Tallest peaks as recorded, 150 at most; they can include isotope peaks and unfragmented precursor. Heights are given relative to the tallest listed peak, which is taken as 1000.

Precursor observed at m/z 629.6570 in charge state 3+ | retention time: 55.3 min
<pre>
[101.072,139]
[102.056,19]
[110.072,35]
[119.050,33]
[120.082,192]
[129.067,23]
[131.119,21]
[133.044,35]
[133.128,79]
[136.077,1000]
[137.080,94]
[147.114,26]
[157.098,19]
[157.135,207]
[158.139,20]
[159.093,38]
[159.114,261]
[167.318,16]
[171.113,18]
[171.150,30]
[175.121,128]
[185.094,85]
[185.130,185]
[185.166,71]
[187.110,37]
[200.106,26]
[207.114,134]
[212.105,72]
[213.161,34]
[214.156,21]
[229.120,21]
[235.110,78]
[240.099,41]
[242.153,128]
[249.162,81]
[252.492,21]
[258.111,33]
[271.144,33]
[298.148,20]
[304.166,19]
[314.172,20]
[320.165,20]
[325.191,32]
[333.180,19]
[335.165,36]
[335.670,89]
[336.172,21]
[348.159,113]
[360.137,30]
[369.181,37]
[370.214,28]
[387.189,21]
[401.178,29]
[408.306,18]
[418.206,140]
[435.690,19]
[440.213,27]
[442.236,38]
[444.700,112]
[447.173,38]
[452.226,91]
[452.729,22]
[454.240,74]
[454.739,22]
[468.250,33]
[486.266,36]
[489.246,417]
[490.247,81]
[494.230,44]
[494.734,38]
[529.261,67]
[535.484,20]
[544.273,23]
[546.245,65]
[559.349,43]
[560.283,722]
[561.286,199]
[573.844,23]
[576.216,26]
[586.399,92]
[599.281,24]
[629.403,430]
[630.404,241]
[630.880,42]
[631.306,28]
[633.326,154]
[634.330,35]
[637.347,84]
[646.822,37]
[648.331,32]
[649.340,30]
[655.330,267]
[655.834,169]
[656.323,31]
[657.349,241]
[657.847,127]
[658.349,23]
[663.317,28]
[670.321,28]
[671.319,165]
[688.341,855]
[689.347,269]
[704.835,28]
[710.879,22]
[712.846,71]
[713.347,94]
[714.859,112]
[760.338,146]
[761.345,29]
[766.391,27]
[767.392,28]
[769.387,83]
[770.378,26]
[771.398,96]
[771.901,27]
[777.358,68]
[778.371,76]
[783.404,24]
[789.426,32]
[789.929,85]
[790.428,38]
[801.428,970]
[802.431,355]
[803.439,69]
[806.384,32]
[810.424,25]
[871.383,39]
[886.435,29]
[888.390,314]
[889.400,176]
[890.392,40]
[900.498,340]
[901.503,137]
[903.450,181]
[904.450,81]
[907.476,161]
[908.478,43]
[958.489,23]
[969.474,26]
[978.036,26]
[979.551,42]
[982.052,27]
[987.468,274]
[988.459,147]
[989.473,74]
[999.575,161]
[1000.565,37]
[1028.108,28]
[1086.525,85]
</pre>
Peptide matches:
  ALEQSC[Carbamidomethyl]AQVVLQAANER - 0.99
Molecular formula: C77H131N25O28S; Organism: Homo sapiens; Measured neutral mass: 1885.949 Da; Order taken from the database: A1-L2, C6-A7
Fragment annotation: y1 +R = 175.12; y2 +E = 304.17; y3 +N = 418.21; y4 +A = 489.25; y5 +A = 560.28; y6 +Q = 688.34; y7 +L = 801.43; y8 +V = 900.50; y9 +V = 999.58; b2 +AL = 185.13; b3 +E = 314.17; b4 +Q = 442.24; b5 +S = 529.26; b7 +C[Carbamidomethyl]A = 760.34; b8 +Q = 888.39; b9 +V = 987.47; b10 +V = 1086.53; y3-NH3 = 401.18; y6-H2O = 670.32; y6-NH3 = 671.32; y6-H2O++ = 335.67; y7-H2O = 783.40; y13-NH3++ = 714.86; b8-NH3 = 871.38; a2 = 157.14; internal VL-CO = 185.17; internal AQ = 200.11; internal VL = 213.16; internal LQ-CO = 214.16; internal EQ-H2O = 240.10; internal LQ = 242.15; internal EQ = 258.11; internal QAA = 271.14; internal C[Carbamidomethyl]AQ = 360.14; internal QSC[Carbamidomethyl]A = 447.17; imm Q = 101.07; imm E = 102.06; imm C(cam) = 133.04; a2 isotope = 158.14; y6-H2O++ isotope = 336.17; y4 isotope = 490.25; y5 isotope = 561.29; y6 isotope = 689.35; b7 isotope = 761.35; y7 isotope = 802.43; y7 2nd isotope = 803.44; b8 isotope = 889.40; y8 isotope = 901.50

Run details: The sample is from Homo sapiens. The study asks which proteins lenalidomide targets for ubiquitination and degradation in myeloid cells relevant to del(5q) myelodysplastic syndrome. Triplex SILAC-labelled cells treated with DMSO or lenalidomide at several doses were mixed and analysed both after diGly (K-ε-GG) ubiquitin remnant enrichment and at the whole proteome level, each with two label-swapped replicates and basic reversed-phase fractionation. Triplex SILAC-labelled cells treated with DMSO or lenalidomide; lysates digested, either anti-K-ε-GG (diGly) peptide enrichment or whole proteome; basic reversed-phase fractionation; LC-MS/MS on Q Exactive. Sample conditions: extract: whole proteome; method: triplex SILAC (light/medium/heavy), basic reversed-phase fractionation, Q Exactive; silac mix: light lenalidomide 1 uM, medium lenalidomide 10 uM, heavy DMSO; fraction: 01. Fragmentation method: HCD.